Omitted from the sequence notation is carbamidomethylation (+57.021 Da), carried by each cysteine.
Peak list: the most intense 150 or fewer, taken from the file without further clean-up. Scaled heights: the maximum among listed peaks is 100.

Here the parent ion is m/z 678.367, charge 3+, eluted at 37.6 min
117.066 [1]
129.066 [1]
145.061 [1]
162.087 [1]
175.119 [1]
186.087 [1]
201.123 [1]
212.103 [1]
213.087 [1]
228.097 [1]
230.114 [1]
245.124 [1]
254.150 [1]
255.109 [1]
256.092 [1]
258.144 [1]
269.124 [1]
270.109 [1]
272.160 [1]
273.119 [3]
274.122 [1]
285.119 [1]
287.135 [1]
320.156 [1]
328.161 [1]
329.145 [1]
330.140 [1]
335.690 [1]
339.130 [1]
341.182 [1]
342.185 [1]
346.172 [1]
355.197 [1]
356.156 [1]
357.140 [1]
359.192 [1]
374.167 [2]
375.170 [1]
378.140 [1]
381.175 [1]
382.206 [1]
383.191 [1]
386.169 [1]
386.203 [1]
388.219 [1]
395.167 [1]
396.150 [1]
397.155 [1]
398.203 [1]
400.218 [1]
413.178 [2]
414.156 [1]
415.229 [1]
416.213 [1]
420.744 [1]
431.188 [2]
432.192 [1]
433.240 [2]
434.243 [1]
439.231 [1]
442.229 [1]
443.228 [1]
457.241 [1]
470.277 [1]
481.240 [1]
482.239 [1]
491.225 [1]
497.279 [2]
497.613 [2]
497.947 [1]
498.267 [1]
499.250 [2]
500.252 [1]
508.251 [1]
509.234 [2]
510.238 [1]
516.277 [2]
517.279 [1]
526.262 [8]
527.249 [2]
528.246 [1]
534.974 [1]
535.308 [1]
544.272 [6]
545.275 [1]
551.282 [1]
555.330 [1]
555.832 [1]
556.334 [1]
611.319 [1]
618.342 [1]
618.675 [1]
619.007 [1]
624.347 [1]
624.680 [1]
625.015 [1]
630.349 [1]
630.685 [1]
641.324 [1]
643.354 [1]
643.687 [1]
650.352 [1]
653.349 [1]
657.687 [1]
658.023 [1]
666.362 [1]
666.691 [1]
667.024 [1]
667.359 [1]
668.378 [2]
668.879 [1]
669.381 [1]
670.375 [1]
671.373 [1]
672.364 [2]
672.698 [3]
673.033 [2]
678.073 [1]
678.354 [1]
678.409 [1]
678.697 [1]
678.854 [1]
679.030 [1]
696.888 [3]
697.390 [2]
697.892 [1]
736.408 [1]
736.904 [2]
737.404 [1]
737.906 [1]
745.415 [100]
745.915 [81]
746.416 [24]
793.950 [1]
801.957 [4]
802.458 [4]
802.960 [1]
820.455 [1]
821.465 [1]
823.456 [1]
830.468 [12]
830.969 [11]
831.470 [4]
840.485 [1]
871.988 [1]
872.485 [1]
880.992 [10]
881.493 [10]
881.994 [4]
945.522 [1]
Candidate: SGQTGLPGPEGIVGIPGQRGR
Probability correct: 90%
Molecular formula: C86H145N29O28
Calculated mass: 2032.0814 Da
Matched intensity: 89%
Bonds covered: 12 of 20
Neutral mass: 2032.079 Da
Fragment matches: 117.07 is a2; 145.06 is b2; 175.12 is y1; 186.09 is int GQ; 212.10 is int QT-H2O; 230.11 is int QT; 245.12 is a3; 254.15 is int TGL-H2O; 255.11 is b3-H2O; 256.09 is b3-NH3; 269.12 is int GQT-H2O; 272.16 is int TGL; 273.12 is b3; 274.12 is b3 isotope; 287.14 is int GQT; 335.69 is y6 2+; 346.17 is a4; 356.16 is b4-H2O; 357.14 is b4-NH3; 374.17 is b4; 375.17 is b4 isotope; 381.18 is int PGPE; 400.22 is int QTGL; 413.18 is b5-H2O; 420.74 is y8 2+; 431.19 is b5; 432.19 is b5 isotope; 470.28 is y9 2+; 516.28 is a6; 517.28 is a6 isotope; 526.26 is b6-H2O; 527.25 is b6-NH3; 544.27 is b6; 545.28 is b6 isotope; 551.28 is int PGPEGI; 555.33 is y11 2+; 555.83 is y11 2+ isotope; 556.33 is y11 2+ 2nd isotope; 630.35 is y19 3+; 630.69 is y19 3+ isotope; 641.32 is b7; 653.35 is y6-NH3; 668.38 is y13 2+; 668.88 is y13 2+ isotope; 669.38 is y13 2+ 2nd isotope; 670.38 is y6; 671.37 is y6 isotope; 672.36 is precursor-H2O 3+; 672.70 is precursor-H2O 3+ isotope; 673.03 is precursor-H2O 3+ 2nd isotope; 696.89 is y14 2+; 697.39 is y14 2+ isotope; 697.89 is y14 2+ 2nd isotope; 736.41 is y15-H2O 2+; 736.90 is y15-NH3 2+; 737.40 is y15-NH3 2+ isotope; 737.91 is y15-NH3 2+ 2nd isotope; 745.42 is y15 2+; 745.92 is y15 2+ isotope; 746.42 is y15 2+ 2nd isotope; 801.96 is y16 2+; 802.46 is y16 2+ isotope; 802.96 is y16 2+ 2nd isotope; 823.46 is y8-NH3; 830.47 is y17 2+; 830.97 is y17 2+ isotope; 831.47 is y17 2+ 2nd isotope; 840.49 is y8; 871.99 is y18-H2O 2+; 872.49 is y18-H2O 2+ isotope; 880.99 is y18 2+; 881.49 is y18 2+ isotope; 881.99 is y18 2+ 2nd isotope

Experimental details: Sample conditions: run type: standard. The fragments were produced by HCD. Origin: chemical peptide synthesis.